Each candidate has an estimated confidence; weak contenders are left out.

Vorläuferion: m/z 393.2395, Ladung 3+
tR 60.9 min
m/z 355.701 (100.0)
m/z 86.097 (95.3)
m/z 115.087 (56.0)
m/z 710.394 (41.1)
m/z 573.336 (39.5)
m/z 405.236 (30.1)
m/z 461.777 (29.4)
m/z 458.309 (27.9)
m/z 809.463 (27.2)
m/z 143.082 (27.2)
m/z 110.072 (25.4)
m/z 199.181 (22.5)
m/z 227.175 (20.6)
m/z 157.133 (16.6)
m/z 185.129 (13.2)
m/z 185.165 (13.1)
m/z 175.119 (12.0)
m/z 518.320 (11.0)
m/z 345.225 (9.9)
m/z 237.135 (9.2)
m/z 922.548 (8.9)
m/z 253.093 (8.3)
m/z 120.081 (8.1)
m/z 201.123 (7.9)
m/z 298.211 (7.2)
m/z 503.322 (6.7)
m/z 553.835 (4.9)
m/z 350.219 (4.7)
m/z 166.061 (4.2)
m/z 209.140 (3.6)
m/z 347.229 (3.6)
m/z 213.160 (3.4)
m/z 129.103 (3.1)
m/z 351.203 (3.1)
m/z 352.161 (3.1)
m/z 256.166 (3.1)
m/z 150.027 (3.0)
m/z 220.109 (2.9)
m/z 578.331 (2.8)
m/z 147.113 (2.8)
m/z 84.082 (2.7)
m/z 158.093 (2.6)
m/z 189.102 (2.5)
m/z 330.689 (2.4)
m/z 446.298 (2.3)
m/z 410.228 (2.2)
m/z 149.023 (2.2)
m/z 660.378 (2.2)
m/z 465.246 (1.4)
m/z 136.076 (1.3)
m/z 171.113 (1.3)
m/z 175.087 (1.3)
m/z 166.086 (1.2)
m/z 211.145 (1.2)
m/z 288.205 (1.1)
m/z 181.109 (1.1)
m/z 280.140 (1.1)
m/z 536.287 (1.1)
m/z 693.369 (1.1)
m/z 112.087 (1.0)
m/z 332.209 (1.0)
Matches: {"AAILVHDIGLR": 0.99}
Explained intensity: 90%; Backbone bonds with an ion: 10 of 10; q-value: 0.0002; Neutral mass: 1176.697 Da; Residues the ladder does not order: none
Peak assignments:
m/z 355.701 (100.0) "y6 2+"
m/z 86.097 (95.3) "Imm-L/I"
m/z 115.087 (56.0) "a2"
m/z 710.394 (41.1) "y6"
m/z 573.336 (39.5) "y5"
m/z 405.236 (30.1) "y7 2+"
m/z 461.777 (29.4) "y8 2+"
m/z 458.309 (27.9) "y4"
m/z 809.463 (27.2) "y7"
m/z 143.082 (27.2) "b2"
m/z 110.072 (25.4) "Imm-H"
m/z 199.181 (22.5) "int(IL-CO)"
m/z 227.175 (20.6) "int(IL)"
m/z 157.133 (16.6) "int(AI-CO)"
m/z 185.129 (13.2) "int(AI)"
m/z 185.165 (13.1) "int(LV-CO)"
m/z 175.119 (12.0) "y1"
m/z 518.320 (11.0) "y9 2+"
m/z 345.225 (9.9) "y3"
m/z 237.135 (9.2) "int(VH)"
m/z 922.548 (8.9) "y8"
m/z 253.093 (8.3) "int(HD)"
m/z 120.081 (8.1) "?"
m/z 201.123 (7.9) "?"
m/z 298.211 (7.2) "int(AIL)"
m/z 503.322 (6.7) "?"
m/z 553.835 (4.9) "y10 2+"
m/z 350.219 (4.7) "int(LVH)"
m/z 166.061 (4.2) "?"
m/z 209.140 (3.6) "int(VH-CO)"
m/z 347.229 (3.6) "?"
m/z 213.160 (3.4) "int(LV)"
m/z 129.103 (3.1) "?"
m/z 351.203 (3.1) "?"
m/z 352.161 (3.1) "int(VHD)"
m/z 256.166 (3.1) "b3"
m/z 150.027 (3.0) "?"
m/z 220.109 (2.9) "?"
m/z 578.331 (2.8) "?"
m/z 147.113 (2.8) "?"
m/z 84.082 (2.7) "?"
m/z 158.093 (2.6) "y1-NH3"
m/z 189.102 (2.5) "?"
m/z 330.689 (2.4) "?"
m/z 446.298 (2.3) "?"
m/z 410.228 (2.2) "?"
m/z 149.023 (2.2) "?"
m/z 660.378 (2.2) "?"
m/z 465.246 (1.4) "int(LVHD)"
m/z 136.076 (1.3) "?"
m/z 171.113 (1.3) "int(IG)"
m/z 175.087 (1.3) "?"
m/z 166.086 (1.2) "?"
m/z 211.145 (1.2) "?"
m/z 288.205 (1.1) "y2"
m/z 181.109 (1.1) "?"
m/z 280.140 (1.1) "?"
m/z 536.287 (1.1) "?"
m/z 693.369 (1.1) "y6-NH3"
m/z 112.087 (1.0) "Imm-R-NH3"
m/z 332.209 (1.0) "?"

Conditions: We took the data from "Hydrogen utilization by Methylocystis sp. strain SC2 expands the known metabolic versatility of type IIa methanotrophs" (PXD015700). Origin (species): Methylocystis hydrogenophila. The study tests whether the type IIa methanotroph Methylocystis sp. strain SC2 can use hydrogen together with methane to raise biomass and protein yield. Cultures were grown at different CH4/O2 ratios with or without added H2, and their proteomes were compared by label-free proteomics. Sample conditions: strain: SC2; material: cells. The proteins had been digested by trypsin. Tandem mass spectra were obtained on Q Exactive.